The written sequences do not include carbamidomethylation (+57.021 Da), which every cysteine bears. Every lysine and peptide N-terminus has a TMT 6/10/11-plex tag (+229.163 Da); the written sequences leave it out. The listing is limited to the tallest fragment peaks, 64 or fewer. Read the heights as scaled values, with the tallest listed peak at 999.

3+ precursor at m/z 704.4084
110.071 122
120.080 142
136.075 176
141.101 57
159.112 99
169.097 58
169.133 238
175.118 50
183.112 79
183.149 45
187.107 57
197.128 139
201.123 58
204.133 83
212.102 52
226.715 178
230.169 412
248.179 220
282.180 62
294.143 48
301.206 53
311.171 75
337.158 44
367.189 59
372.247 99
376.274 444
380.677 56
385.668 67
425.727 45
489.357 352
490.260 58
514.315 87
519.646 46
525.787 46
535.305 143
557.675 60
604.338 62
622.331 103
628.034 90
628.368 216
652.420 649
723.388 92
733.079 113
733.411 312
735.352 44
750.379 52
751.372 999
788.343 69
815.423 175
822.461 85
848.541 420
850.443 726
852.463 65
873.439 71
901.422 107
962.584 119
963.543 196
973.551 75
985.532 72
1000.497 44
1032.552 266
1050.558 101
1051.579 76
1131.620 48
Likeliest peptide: AAYSEVISVNPVYLK
Probability correct: 99%
PTMs: only the fixed ones
Molecular formula: C93[13C]8H161N19[15N]2O27
Calculated monoisotopic mass: 2110.2080 Da
Error: -2.2 ppm
Explained intensity: 66%
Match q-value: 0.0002
Observed mass: 2110.203 Da
Stretches of unproven order: I7-S8, P11-V12
Explained peaks:
  136.08 Y immonium
  159.11 internal-SV-CO
  169.10 internal-SV-H2O
  169.13 internal-PV-CO
  183.11 internal-IS-H2O
  187.11 internal-SV
  197.13 internal-PV
  201.12 internal-IS
  212.10 internal-NP
  230.17 cleaved tag
  301.21 b_1
  311.17 internal-VNP
  372.25 b_2
  376.27 y_1
  489.36 y_2
  535.31 b_3
  604.34 y_14+++
  622.33 b_4
  652.42 y_3
  723.39 a_5
  751.37 b_5
  822.46 a_6
  848.54 y_5
  850.44 b_6
  962.58 y_6
  1032.55 b_8-H2O
  1050.56 b_8
  1051.58 b_8 isotope
  1131.62 b_9-H2O

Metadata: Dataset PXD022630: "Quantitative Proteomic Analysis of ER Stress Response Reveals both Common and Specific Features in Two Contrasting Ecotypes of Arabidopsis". Species: Arabidopsis thaliana. The digestion used trypsin. Which instrument and fragmentation? Q Exactive and HCD.